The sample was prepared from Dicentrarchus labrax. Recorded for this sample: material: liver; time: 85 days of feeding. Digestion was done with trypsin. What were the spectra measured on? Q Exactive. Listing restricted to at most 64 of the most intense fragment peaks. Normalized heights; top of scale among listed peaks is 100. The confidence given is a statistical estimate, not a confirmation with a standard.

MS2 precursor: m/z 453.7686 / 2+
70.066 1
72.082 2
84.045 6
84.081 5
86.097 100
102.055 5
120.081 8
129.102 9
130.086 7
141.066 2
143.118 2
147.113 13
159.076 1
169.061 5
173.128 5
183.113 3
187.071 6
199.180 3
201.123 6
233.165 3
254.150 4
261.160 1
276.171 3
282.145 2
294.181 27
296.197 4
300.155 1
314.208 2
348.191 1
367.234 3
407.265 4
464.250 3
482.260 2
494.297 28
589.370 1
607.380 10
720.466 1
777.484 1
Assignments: [(147.11, "y1"), (294.18, "y2"), (407.27, "y3"), (494.30, "y4"), (607.38, "y5"), (720.47, "y6"), (777.48, "y7"), (187.07, "b2"), (300.16, "b3"), (129.10, "y1-H2O"), (130.09, "y1-NH3"), (276.17, "y2-H2O"), (589.37, "y5-H2O"), (169.06, "b2-H2O"), (282.15, "b3-H2O"), (482.26, "b5-H2O"), (102.06, "a1"), (159.08, "a2"), (173.13, "internal LS-CO"), (183.11, "internal LS-H2O"), (201.12, "internal LS"), (233.17, "internal IF-CO"), (261.16, "internal IF"), (296.20, "internal LLS-H2O"), (314.21, "internal LLS"), (348.19, "internal SIF"), (84.05, "immonium E-H2O"), (84.08, "immonium K-NH3"), (86.10, "immonium L/I"), (120.08, "immonium F")]
Rank 1: EGLLSIFK
Conf.: confident, 99%
Mods: none
Calculated monoisotopic mass: 905.5222 Da
Error: +0.5 ppm
Bond coverage: 7 of 7
Stretches of unproven order: none